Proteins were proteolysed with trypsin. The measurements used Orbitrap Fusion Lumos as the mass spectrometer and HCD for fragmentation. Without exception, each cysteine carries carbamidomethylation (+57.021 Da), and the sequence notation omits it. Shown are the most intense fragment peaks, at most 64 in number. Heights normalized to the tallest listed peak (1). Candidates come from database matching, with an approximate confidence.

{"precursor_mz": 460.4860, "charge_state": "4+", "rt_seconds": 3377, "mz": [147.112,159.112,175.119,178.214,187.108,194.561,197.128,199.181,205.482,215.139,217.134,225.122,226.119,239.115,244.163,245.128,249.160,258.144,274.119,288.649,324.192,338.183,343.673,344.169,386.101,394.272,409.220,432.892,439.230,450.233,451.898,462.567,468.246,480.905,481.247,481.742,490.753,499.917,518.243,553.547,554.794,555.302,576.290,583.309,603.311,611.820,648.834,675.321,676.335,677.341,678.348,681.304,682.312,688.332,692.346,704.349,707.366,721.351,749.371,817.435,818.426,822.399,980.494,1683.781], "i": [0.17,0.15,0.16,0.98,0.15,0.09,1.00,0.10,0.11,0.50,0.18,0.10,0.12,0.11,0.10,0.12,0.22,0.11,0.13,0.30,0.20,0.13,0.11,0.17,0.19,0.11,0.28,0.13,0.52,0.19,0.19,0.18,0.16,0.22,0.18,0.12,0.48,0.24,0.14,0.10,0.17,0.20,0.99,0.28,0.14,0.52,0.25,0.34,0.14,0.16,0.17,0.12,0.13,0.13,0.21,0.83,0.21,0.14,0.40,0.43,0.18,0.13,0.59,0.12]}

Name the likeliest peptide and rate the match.
EIVSGMK[GG]YIQHTYR [confident]

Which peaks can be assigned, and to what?
  159.112 internal VS-CO
  175.119 y1
  187.108 internal VS
  215.139 a2
  225.122 b2-H2O
  239.115 internal HT
  288.649 y4++
  324.192 b3-H2O
  338.183 y2
  343.673 y5-H2O++
  344.169 y5-NH3++
  409.220 y6++
  439.230 y3
  451.898 y9+++
  468.246 b5-H2O
  481.742 y7-H2O++
  490.753 y7++
  499.917 y11+++
  518.243 internal SGMK[GG]
  576.290 y4
  603.311 y8-NH3++
  611.820 y8++
  677.341 y9++
  692.346 b11-NH3++
  704.349 y5
  749.371 y11++
  817.435 y6
  980.494 y7

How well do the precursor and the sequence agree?
That is an error of +0.2 ppm, since the calculated m/z is 460.4859.

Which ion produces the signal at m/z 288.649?
It is y4++ at m/z 288.649: the last 4 residues (HTYR), charge 2+.

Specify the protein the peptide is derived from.
Rho GDP-dissociation inhibitor 1 (ARHGDIA, P52565), residues 121 to 134.